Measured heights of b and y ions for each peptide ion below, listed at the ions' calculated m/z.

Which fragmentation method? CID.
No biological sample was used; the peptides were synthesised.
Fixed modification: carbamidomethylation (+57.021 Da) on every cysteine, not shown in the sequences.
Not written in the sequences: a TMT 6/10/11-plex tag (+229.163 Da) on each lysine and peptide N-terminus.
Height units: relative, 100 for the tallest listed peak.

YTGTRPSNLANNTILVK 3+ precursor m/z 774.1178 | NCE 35
376.276 / 60 (y1)
393.234 / 12 (b1)
404.729 / 8 (b5++)
453.256 / 1 (b6++)
475.344 / 57 (y2)
494.281 / 6 (b2)
496.772 / 2 (b7++)
551.303 / 4 (b3)
553.793 / 13 (b8++)
588.428 / 100 (y3)
610.335 / 11 (b9++)
645.854 / 21 (b10++)
652.350 / 5 (b4)
701.512 / 48 (y4)
702.875 / 34 (b11++)
756.951 / 5 (y12++)
759.897 / 50 (b12++)
802.560 / 32 (y5)
808.451 / 9 (b5)
810.421 / 99 (b13++)
866.963 / 96 (b14++)
885.525 / 4 (y14++)
905.504 / 5 (b6)
914.036 / 21 (y15++)
916.603 / 13 (y6)
923.505 / 95 (b15++)
964.560 / 59 (y16++)
973.039 / 44 (b16++)
1030.646 / 10 (y7)
1101.683 / 8 (y8)
1106.579 / 2 (b8)
1214.767 / 2 (y9)
1219.663 / 3 (b9)
1290.700 / 6 (b10)
1404.743 / 3 (b11)
1512.895 / 4 (y12)
1518.786 / 1 (b12)
1619.834 / 1 (b13)
1732.918 / 2 (b14)
1846.002 / 1 (b15)

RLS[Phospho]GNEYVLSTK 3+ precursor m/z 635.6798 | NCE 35
333.681 / 2 (b3++)
362.191 / 1 (b4++)
376.276 / 35 (y1)
386.271 / 2 (b1)
419.213 / 10 (b5++)
470.289 / 3 (y6++)
477.323 / 26 (y2)
483.734 / 19 (b6++)
499.355 / 2 (b2)
534.811 / 2 (y7++)
564.355 / 73 (y3)
565.266 / 100 (b7++)
591.832 / 15 (y8++)
614.800 / 78 (b8++)
620.343 / 13 (y9++)
666.354 / 7 (b3)
671.342 / 73 (b9++)
677.440 / 67 (y4)
714.858 / 3 (b10++)
723.375 / 2 (b4)
760.384 / 1 (y11++)
765.382 / 6 (b11++)
776.508 / 24 (y5)
837.418 / 2 (b5)
939.571 / 12 (y6)
966.461 / 1 (b6)
1068.614 / 2 (y7)
1129.524 / 1 (b7)
1228.593 / 2 (b8)
1239.678 / 2 (y9)

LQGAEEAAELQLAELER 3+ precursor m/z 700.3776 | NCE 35
304.162 / 22 (y2)
343.254 / 18 (b1)
417.246 / 33 (y3)
429.738 / 10 (y7++)
471.313 / 6 (b2)
486.280 / 8 (y8++)
528.334 / 16 (b3)
546.288 / 100 (y4)
550.801 / 6 (y9++)
586.320 / 8 (y10++)
599.371 / 16 (b4)
617.325 / 76 (y5)
686.359 / 24 (y12++)
728.414 / 4 (b5)
730.409 / 24 (y6)
750.881 / 2 (y13++)
814.910 / 2 (y15++)
857.457 / 10 (b6)
858.468 / 31 (y7)
878.939 / 12 (y16++)
928.494 / 12 (b7)
971.552 / 24 (y8)
999.531 / 10 (b8)
1100.595 / 6 (y9)
1128.573 / 18 (b9)
1171.632 / 4 (y10)
1241.657 / 12 (b10)
1242.669 / 10 (y11)
1369.716 / 4 (b11)
1482.800 / 2 (b12)

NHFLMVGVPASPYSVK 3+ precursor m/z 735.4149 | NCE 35
314.674 / 5 (b3++)
371.216 / 12 (b4++)
376.276 / 10 (y1)
411.750 / 7 (y5++)
436.736 / 11 (b5++)
455.266 / 4 (y6++)
475.344 / 4 (y2)
481.272 / 3 (b2)
486.270 / 13 (b6++)
514.781 / 100 (b7++)
539.311 / 61 (y8++)
562.376 / 7 (y3)
564.315 / 49 (b8++)
588.845 / 3 (y9++)
612.842 / 3 (b9++)
617.356 / 2 (y10++)
628.340 / 3 (b3)
648.360 / 9 (b10++)
666.890 / 3 (y11++)
691.876 / 30 (b11++)
725.440 / 3 (y4)
741.424 / 3 (b4)
821.934 / 3 (b13++)
822.492 / 39 (y5)
865.450 / 4 (b14++)
872.465 / 3 (b5)
909.524 / 9 (y6)
914.984 / 2 (b15++)
971.533 / 4 (b6)
980.561 / 3 (y7)
1028.555 / 3 (b7)
1077.614 / 52 (y8)
1127.623 / 32 (b8)
1233.704 / 2 (y10)
1295.713 / 1 (b10)

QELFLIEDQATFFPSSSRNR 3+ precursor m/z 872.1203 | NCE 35
289.162 / 1 (y2)
310.167 / 1 (y5++)
358.229 / 11 (b1)
402.210 / 8 (y7++)
445.263 / 2 (y3)
475.744 / 6 (y8++)
487.271 / 22 (b2)
532.295 / 3 (y4)
549.278 / 8 (y9++)
599.802 / 7 (y10++)
600.355 / 24 (b3)
619.327 / 2 (y5)
635.320 / 7 (y11++)
699.350 / 100 (y12++)
706.359 / 3 (y6)
747.424 / 38 (b4)
756.863 / 42 (y13++)
803.412 / 18 (y7)
821.384 / 5 (y14++)
860.508 / 58 (b5)
934.469 / 19 (y16++)
950.480 / 8 (y8)
973.592 / 43 (b6)
1008.003 / 20 (y17++)
1064.545 / 31 (y18++)
1097.549 / 4 (y9)
1102.635 / 23 (b7)
1129.066 / 27 (y19++)
1163.599 / 7 (b18++)
1198.596 / 5 (y10)
1217.661 / 74 (b8)
1220.621 / 34 (b19++)
1269.633 / 2 (y11)
1345.720 / 5 (b9)
1397.692 / 5 (y12)
1416.757 / 5 (b10)
1512.719 / 1 (y13)
1517.805 / 2 (b11)
1664.873 / 1 (b12)
1811.942 / 4 (b13)

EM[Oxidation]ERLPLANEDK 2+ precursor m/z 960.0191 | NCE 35
376.276 / 100 (y1)
642.877 / 22 (y9++)
772.385 / 56 (b11++)
780.916 / 22 (y11++)
918.509 / 44 (y6)
1015.562 / 22 (y7)
1128.646 / 11 (y8)
1284.747 / 11 (y9)
1428.735 / 11 (b10)
1543.762 / 89 (b11)

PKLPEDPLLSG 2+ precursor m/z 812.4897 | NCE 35
486.292 / 5 (y5)
512.334 / 4 (b5++)
569.847 / 100 (b6++)
618.374 / 3 (b7++)
674.916 / 32 (b8++)
684.481 / 2 (b2)
731.458 / 30 (b9++)
774.974 / 14 (b10++)
797.565 / 6 (b3)
827.415 / 2 (y8)
1023.660 / 2 (b5)
1138.687 / 14 (b6)

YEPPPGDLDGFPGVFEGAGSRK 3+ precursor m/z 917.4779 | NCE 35
338.719 / 1 (y4++)
376.276 / 4 (y1)
393.234 / 8 (b1)
402.748 / 8 (y6++)
522.276 / 40 (b2)
532.377 / 1 (y2)
540.804 / 4 (y8++)
618.849 / 2 (y10++)
619.409 / 6 (y3)
667.375 / 30 (y11++)
676.430 / 2 (y4)
716.382 / 3 (b4)
740.909 / 3 (y12++)
747.467 / 3 (y5)
769.420 / 100 (y13++)
804.489 / 8 (y6)
826.933 / 6 (y14++)
870.456 / 4 (b6)
883.475 / 37 (y15++)
933.531 / 2 (y7)
940.989 / 2 (y16++)
969.500 / 4 (y17++)
985.483 / 15 (b7)
1018.026 / 16 (y18++)
1080.600 / 5 (y8)
1098.567 / 1 (b8)
1115.079 / 98 (y20++)
1179.668 / 7 (y9)
1188.079 / 4 (b21++)
1213.594 / 31 (b9)
1236.690 / 1 (y10)
1270.615 / 4 (b10)
1333.743 / 16 (y11)
1417.684 / 8 (b11)
1537.832 / 10 (y13)
1765.943 / 1 (y15)
1946.937 / 2 (b16)